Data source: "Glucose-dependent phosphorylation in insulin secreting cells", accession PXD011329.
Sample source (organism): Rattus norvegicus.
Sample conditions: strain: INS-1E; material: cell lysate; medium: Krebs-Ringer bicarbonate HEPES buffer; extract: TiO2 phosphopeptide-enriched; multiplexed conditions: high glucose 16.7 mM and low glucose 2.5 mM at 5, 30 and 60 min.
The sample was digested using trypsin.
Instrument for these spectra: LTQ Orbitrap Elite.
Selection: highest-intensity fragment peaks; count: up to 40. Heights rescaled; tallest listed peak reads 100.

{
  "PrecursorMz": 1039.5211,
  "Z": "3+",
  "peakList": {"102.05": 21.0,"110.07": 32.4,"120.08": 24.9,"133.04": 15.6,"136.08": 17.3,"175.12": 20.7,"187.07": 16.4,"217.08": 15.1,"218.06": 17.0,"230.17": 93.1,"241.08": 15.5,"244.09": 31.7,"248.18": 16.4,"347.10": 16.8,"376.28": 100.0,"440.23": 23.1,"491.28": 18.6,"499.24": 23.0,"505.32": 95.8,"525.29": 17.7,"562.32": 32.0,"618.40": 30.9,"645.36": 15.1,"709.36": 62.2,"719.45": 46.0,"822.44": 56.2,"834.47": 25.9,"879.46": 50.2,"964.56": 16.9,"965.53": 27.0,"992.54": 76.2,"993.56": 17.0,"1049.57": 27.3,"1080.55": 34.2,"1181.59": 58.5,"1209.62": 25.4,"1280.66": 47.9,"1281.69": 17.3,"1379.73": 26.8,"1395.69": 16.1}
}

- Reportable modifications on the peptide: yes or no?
  Yes, this peptide carries a TMT 6/10/11-plex tag on the N-terminus, oxidation on M4, carbamidomethylation on C9 and a TMT 6/10/11-plex tag on K25.

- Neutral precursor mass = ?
  The calculation (m/z − 1.00728) × 3 returns 3115.541 Da.

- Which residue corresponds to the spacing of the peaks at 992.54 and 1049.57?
  The match is glycine (G): gap 57.03, residue mass 57.02.

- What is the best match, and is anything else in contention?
  1. (+229.16)-NFAM(+15.99)IGLGC(+57.02)GEGGEVVVTDMDTIEK(+229.16) (prob. 0.99)

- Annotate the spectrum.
  y1 = 376.28; y2 = 505.32; y3 = 618.40; y4 = 719.45; y5 = 834.47; y7 = 1080.55; y8 = 1181.59; y9 = 1280.66; y10 = 1379.73; b2 = 491.28; b3 = 562.32; b4 = 709.36; b5 = 822.44; b6 = 879.46; b7 = 992.54; b8 = 1049.57; int GE = 187.07; int TD = 217.08; int GC(+57.02) = 218.06; int GEG = 244.09; int C(+57.02)GE = 347.10; imm E = 102.05; imm F = 120.08; imm C(cam) = 133.04; tag ion = 230.17

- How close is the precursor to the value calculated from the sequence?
  The calculated m/z equals 1039.5167; accordingly, the error equals +4.3 ppm.